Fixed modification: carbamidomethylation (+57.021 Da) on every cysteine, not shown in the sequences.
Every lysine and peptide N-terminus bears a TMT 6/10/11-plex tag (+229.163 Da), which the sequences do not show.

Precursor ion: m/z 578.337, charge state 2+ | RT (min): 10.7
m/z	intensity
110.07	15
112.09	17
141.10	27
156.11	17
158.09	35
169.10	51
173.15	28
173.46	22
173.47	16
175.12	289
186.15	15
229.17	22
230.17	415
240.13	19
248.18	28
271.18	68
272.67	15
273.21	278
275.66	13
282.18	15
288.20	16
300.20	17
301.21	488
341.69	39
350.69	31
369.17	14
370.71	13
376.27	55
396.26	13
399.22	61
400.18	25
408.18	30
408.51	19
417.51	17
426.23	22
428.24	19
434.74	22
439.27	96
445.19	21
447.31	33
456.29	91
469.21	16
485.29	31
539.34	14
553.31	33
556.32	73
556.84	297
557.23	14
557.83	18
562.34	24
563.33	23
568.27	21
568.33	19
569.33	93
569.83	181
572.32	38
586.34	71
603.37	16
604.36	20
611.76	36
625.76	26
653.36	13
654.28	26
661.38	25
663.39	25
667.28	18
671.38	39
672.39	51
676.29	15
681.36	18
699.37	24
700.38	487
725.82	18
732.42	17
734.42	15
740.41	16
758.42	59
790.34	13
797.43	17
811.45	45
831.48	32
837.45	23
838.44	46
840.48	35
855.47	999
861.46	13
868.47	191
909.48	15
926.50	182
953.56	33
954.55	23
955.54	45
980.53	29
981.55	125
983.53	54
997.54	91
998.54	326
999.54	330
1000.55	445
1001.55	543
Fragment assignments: 175.12 -> y1 | 288.20 -> y2 | 456.29 -> y4 | 671.38 -> y6 | 758.42 -> y7 | 855.47 -> y8 | 428.24 -> y8++ | 301.21 -> b1 | 485.29 -> b3 | 586.34 -> b4 | 700.38 -> b5 | 797.43 -> b6 | 868.47 -> b7 | 981.55 -> b8 | 158.09 -> y1-NH3 | 271.18 -> y2-NH3 | 439.27 -> y4-NH3 | 553.31 -> y5-NH3 | 370.71 -> y7-H2O++ | 837.45 -> y8-H2O | 838.44 -> y8-NH3 | 568.33 -> b4-H2O | 273.21 -> a1 | 672.39 -> a5 | 840.48 -> a7 | 953.56 -> a8 | 569.33 -> parent-H2O++ | 569.83 -> parent-NH3++ | 141.10 -> int(PA-CO) | 169.10 -> int(PA) | 282.18 -> int(PAL) | 400.18 -> int(PSTN) | 568.27 -> int(PSTNPA) | 112.09 -> R-NH3 immonium | 230.17 -> intact tag
Peptide candidates: {"APSTNPALR": "99%"}
Modifications: only the fixed ones; Elemental formula: C47[13C]4H87N14[15N]O15; Theoretical neutral mass: 1154.6611 Da; Bond coverage: 8 of 8; Taxon: Chaetomium thermophilum; Order taken from the database: none

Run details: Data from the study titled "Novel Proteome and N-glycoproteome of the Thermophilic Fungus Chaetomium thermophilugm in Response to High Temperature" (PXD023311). Sample origin: Thermochaetoides thermophila. Conditions of this sample: strain: CGMCC 3.17990; material: mycelium; medium: CCM medium; time: 3 days growth; temperature: 30, 50 and 55 °C mixed in one TMT set; fraction: 14. The peptides come from proteins digested with trypsin. Mass spectrometer Q Exactive Plus, fragmentation HCD.